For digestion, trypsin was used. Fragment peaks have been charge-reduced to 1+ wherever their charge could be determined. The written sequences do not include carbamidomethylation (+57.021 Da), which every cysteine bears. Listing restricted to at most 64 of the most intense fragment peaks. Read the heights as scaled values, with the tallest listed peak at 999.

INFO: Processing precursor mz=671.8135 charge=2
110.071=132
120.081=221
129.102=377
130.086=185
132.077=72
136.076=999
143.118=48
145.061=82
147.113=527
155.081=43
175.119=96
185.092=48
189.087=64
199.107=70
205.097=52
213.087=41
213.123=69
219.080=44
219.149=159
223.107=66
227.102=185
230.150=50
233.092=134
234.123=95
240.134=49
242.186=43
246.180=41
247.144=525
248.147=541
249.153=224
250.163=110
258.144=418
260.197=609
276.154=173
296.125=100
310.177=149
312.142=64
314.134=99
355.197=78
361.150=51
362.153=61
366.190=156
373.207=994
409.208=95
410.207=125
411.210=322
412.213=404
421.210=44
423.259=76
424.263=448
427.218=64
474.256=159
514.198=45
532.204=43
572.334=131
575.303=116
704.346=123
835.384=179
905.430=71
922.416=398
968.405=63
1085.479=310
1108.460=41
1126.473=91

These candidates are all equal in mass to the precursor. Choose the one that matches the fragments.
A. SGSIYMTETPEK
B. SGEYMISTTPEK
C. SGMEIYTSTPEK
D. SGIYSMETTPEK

Candidate D: SGIYSMETTPEK.

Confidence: very strong
Explained peaks:
136.076,Imm-Y
373.207,y3
147.113,y1
258.144,b3
922.416,y8
129.102,y1-H2O
1085.479,y9
130.086,y1-NH3
227.102,PE internal
835.384,y7
276.154,y2
474.256,y4
704.346,y6
575.303,y5
145.061,b2
355.197,y3-H2O
199.107,TP internal
230.150,a3
240.134,b3-H2O
219.080,SM internal
421.210,b4